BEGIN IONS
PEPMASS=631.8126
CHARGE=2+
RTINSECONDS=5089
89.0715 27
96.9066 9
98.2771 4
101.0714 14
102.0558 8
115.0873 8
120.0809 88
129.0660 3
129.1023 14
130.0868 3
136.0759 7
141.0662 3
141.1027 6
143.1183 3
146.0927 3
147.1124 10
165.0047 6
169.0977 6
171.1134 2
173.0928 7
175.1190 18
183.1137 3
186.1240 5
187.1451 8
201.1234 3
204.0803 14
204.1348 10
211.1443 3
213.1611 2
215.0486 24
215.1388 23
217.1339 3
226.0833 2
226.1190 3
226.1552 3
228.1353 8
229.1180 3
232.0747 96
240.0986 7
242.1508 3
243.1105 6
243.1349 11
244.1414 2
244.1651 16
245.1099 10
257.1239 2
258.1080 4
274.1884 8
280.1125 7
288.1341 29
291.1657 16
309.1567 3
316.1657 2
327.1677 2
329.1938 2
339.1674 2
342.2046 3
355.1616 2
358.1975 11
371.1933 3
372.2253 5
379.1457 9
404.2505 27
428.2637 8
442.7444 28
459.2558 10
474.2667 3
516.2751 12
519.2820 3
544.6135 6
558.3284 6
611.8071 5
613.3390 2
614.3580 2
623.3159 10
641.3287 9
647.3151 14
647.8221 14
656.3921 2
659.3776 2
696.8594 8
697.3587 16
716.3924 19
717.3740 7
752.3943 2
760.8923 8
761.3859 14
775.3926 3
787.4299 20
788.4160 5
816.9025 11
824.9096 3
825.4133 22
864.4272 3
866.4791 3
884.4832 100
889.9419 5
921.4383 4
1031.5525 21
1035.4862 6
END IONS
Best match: AC(cam)FPAGTVSGAPK, very strong
Mods: carbamidomethylation on C2; Elemental formula: C55H87N15O17S; Monoisotopic mass: 1261.6125 Da; Share of listed intensity explained: 49%; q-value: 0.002; Source protein: Anthranilate synthase component 1 (NIES30_03765, A0A1U7J8N6); Residues: 410-422
Ions assigned:
101.0714 internal AG-28
120.0809 immonium F
129.0660 internal AG
129.1023 y1-18
130.0868 y1-17
141.1027 internal PA-28
147.1124 y1
169.0977 internal PA
183.1137 internal TV-18
201.1234 internal TV
204.0803 a2
226.1190 internal PAG
226.1552 y2-18
232.0747 b2
244.1651 y2
316.1657 internal FPA
327.1677 internal PAGT
372.2253 y4
379.1457 b3
442.7444 y10^2+
459.2558 y5
516.2751 y11^2+
558.3284 y6
659.3776 y7
716.3924 y8
787.4299 y9
866.4791 y10-18
884.4832 y10
1031.5525 y11

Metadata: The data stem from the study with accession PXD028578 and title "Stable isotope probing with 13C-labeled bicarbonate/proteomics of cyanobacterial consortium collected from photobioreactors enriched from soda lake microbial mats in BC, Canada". The sample was prepared from Phormidium sp. OSCR. Conditions of this sample: material: cell pellet; treatment: 13C-bicarbonate (2% 13C); setting: stirred photobioreactor, 16:8 h light:dark. Proteins were cut into peptides with trypsin. Instrument: Q Exactive (fragmentation by HCD).